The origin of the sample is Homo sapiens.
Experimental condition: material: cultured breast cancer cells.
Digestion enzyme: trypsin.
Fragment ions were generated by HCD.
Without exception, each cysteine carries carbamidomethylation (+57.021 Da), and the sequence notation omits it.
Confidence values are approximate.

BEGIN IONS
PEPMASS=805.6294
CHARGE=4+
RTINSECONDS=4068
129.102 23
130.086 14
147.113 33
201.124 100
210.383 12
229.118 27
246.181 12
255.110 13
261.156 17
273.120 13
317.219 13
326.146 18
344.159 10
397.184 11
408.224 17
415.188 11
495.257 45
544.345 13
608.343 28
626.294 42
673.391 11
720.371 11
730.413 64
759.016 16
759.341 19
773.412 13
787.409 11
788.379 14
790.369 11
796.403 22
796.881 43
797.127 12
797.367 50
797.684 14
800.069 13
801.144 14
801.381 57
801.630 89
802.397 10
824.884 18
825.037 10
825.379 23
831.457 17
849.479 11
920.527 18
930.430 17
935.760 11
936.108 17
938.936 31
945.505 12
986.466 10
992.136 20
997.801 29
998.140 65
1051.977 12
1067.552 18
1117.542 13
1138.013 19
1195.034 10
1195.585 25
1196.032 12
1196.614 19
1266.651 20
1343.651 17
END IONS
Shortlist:
1) DLGEGHFGKVELCRYDPEGDNTGEQVAVK [probable]
Modifications: only the fixed ones
Monoisotopic mass: 3218.4939 Da
Precursor error: -1.7 ppm
Explained intensity: 57%
Source protein: Tyrosine-protein kinase JAK1 (JAK1, P23458)
Location: 880-908
Taxon: Homo sapiens
Measured neutral mass: 3218.488 Da
Residues the ladder does not order: D1-L2, G3-E4, G5-D16, P17-E18, G19-D20, Q25-V26
Matched peaks: 129.102: y1-H2O, 130.086: y1-NH3, 147.113: y1, 201.124: a2, 229.118: b2, 246.181: y2, 255.110: internal-NTG-H2O, 273.120: internal-NTG, 317.219: y3, 415.188: b4, 544.345: y5, 626.294: b16+++, 673.391: y6, 730.413: y7, 759.016: b20+++, 801.381: prec-NH3++++, 801.630: prec-NH3++++ isotope, 831.457: y8, 930.430: b16-NH3++, 938.936: b16++, 945.505: y9, 997.801: y27+++, 998.140: y27+++ isotope, 1051.977: b18++, 1117.542: y11, 1138.013: b20++, 1195.034: b21++, 1195.585: y21-NH3++, 1343.651: y13